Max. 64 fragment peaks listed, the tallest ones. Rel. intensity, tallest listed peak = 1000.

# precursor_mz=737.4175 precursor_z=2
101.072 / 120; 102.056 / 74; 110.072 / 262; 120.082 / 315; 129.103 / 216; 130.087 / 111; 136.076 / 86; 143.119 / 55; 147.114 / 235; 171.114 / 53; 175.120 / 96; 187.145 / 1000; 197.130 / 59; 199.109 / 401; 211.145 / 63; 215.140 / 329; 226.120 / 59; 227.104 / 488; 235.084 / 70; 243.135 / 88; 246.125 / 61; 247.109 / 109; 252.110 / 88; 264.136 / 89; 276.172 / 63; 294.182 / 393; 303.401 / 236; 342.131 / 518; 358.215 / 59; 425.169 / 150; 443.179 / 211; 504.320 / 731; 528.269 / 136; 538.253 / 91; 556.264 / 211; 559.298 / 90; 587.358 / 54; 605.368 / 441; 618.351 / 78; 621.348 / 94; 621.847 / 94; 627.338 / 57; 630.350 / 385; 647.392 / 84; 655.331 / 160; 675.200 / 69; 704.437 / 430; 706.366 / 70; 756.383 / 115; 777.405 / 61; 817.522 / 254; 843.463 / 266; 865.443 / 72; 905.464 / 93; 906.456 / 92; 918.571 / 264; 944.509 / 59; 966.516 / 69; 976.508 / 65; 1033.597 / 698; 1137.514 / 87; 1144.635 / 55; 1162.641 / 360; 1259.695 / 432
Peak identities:
102.06 → immonium E
120.08 → immonium F
129.10 → y1-H2O
130.09 → y1-NH3
147.11 → y1
171.11 → int. TP-CO
187.15 → a2
197.13 → b2-H2O
199.11 → int. TP
211.15 → int. LP
215.14 → b2
227.10 → int. PE
276.17 → y2-H2O
294.18 → y2
342.13 → int. PED
358.22 → int. PIF
443.18 → int. PEDT
504.32 → y4
528.27 → a5
538.25 → b5-H2O
556.26 → b5
587.36 → y5-H2O
605.37 → y5
621.35 → y11-H2O^2+
621.85 → y11-H2O^2+ 13C
630.35 → y11^2+
655.33 → int. PEDTLV
704.44 → y6
817.52 → y7
918.57 → y8
1033.60 → y9
1144.64 → y10-H2O
1162.64 → y10
1259.70 → y11
Peptide: TLPEDTLVTPIFK
Reliability: firm
PTMs: none | Elemental formula: C69H112N14O21 | Monoisotopic mass: 1472.8126 Da | Share of listed intensity explained: 76% | Backbone bonds with an ion: 10 of 12 | Stretches of unproven order: T1-L2, P10-I11

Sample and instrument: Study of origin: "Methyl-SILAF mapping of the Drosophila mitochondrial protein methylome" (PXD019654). This sample is of Drosophila melanogaster origin. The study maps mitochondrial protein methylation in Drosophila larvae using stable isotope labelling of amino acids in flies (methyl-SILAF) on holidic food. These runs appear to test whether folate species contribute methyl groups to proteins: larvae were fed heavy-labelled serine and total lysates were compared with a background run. Proteolytic enzyme: trypsin. The fragments were produced by HCD.